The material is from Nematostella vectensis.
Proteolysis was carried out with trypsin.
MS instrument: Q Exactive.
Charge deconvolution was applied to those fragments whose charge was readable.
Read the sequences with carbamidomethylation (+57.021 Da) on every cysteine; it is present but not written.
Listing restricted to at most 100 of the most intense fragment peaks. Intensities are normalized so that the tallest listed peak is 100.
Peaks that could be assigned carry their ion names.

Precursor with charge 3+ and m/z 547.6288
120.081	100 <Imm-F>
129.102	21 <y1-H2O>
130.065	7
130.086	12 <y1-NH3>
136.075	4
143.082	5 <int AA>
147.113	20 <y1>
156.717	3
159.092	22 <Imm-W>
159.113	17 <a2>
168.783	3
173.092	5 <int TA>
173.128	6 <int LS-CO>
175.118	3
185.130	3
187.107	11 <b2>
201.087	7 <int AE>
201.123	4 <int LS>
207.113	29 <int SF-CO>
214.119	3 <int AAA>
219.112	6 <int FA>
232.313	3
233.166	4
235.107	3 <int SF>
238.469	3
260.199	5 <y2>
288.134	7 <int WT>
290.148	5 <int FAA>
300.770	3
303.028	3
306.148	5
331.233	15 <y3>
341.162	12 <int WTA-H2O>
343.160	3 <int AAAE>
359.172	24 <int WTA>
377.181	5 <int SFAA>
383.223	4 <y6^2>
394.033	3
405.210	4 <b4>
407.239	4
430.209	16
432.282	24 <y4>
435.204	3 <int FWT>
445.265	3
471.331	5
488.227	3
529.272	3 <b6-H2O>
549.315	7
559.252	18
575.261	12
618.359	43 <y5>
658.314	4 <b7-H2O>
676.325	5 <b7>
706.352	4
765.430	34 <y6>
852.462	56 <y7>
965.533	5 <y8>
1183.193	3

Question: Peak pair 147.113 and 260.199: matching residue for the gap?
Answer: The gap equals 113.086 and corresponds to leucine or isoleucine (L/I), which has a residue mass of 113.084.

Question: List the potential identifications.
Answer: {"VSFAAAELSFWTAIK": "secure"}

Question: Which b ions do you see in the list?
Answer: b2, b4 and b7.

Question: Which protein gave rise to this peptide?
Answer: Uncharacterized protein (NEMVEDRAFT_v1g240344, A7RS81), residues 60 to 74.

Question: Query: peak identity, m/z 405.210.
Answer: m/z 405.210: b4, the first 4 residues (VSFA), charge 1+.